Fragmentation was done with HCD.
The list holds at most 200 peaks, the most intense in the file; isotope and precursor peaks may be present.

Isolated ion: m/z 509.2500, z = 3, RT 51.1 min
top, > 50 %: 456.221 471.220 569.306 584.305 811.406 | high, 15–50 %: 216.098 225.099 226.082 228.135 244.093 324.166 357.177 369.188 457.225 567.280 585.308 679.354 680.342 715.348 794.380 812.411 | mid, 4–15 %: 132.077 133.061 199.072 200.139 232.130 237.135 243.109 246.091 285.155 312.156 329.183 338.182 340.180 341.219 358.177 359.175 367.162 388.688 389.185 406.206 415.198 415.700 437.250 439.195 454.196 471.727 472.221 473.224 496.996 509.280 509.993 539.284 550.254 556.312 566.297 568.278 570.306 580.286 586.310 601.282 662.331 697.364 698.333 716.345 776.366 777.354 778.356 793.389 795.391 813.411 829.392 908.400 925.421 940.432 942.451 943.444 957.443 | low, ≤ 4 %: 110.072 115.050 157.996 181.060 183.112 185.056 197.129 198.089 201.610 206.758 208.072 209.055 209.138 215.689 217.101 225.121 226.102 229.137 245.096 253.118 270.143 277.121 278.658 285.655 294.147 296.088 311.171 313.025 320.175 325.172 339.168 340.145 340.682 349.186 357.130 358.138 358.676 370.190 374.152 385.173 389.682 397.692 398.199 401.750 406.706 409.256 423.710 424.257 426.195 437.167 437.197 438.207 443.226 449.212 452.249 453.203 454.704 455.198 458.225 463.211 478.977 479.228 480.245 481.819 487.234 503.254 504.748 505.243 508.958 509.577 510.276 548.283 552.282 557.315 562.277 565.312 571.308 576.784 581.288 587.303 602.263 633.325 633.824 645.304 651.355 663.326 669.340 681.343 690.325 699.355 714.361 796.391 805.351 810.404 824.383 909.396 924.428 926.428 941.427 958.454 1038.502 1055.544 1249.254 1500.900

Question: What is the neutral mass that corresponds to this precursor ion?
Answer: The value is 1524.728 Da, the product of (m/z − 1.00728) and 3.

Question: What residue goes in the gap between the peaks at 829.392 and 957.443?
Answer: The spacing comes out at 128.051. That corresponds to glutamine (Q), residue mass 128.059.

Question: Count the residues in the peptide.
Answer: 13 residues long.

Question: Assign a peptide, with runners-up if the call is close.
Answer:
1. NEINIMNQLSHVN	90%

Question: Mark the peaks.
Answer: y1 = 133.06, y2 = 232.13, y3 = 369.19, y4 = 456.22, y5 = 569.31, y5^2 = 285.16, y6 = 697.36, y6^2 = 349.19, y7 = 811.41, y7^2 = 406.21, y8 = 942.45, b2 = 244.09, b3 = 357.18, b4 = 471.22, b5 = 584.31, b6 = 715.35, b7 = 829.39, b8 = 957.44, y1-H2O = 115.05, y4-H2O = 438.21, y4-NH3 = 439.20, y5-NH3 = 552.28, y6-H2O = 679.35, y6-NH3 = 680.34, y6-H2O^2 = 340.18, y7-H2O = 793.39, y7-NH3 = 794.38, y7-NH3^2 = 397.69, y8-NH3 = 925.42, y8-NH3^2 = 463.21, y9-NH3 = 1038.50, y10-NH3^2 = 576.78, y11-NH3^2 = 633.33, b2-H2O = 226.08, b3-H2O = 339.17, b4-NH3 = 454.20, b5-H2O = 566.30, b5-NH3 = 567.28, a2 = 216.10, a3 = 329.18, a4 = 443.23, a5 = 556.31, precursor-H2O^3 = 503.25, int. IN-CO = 200.14, int. HV-CO = 209.14, int. SH = 225.10, int. IN = 228.14, int. HV = 237.14, int. NQ = 243.11, int. MN = 246.09, int. LSH-H2O = 320.18, int. SHV = 324.17, int. LSH = 338.18, int. INI = 341.22, int. NIM = 359.18, int. MNQ = 374.15, int. LSHV = 437.25, int. IMNQ = 487.23, imm. H = 110.07, a2 M+1 = 217.10, int. SH M+1 = 226.10, int. IN M+1 = 229.14, b2 M+1 = 245.10, y5^2 M+1 = 285.66, int. SHV M+1 = 325.17, y6-H2O^2 M+1 = 340.68, b3 M+1 = 358.18, y3 M+1 = 370.19, y7^2 M+1 = 406.71, b4-NH3 M+1 = 455.20, y4 M+1 = 457.23, y4 M+2 = 458.23, b4 M+1 = 472.22, b4 M+2 = 473.22, a5 M+1 = 557.32, b5-NH3 M+1 = 568.28, y5 M+1 = 570.31, y5 M+2 = 571.31, b5 M+1 = 585.31, b5 M+2 = 586.31, y11-NH3^2 M+1 = 633.82, y6-NH3 M+1 = 681.34, b6 M+1 = 716.35, y7-NH3 M+1 = 795.39, y7-NH3 M+2 = 796.39, y7 M+1 = 812.41, y7 M+2 = 813.41, y8-NH3 M+1 = 926.43, b8 M+1 = 958.45

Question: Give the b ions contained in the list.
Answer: b2, b3, b4, b5, b6, b7 and b8.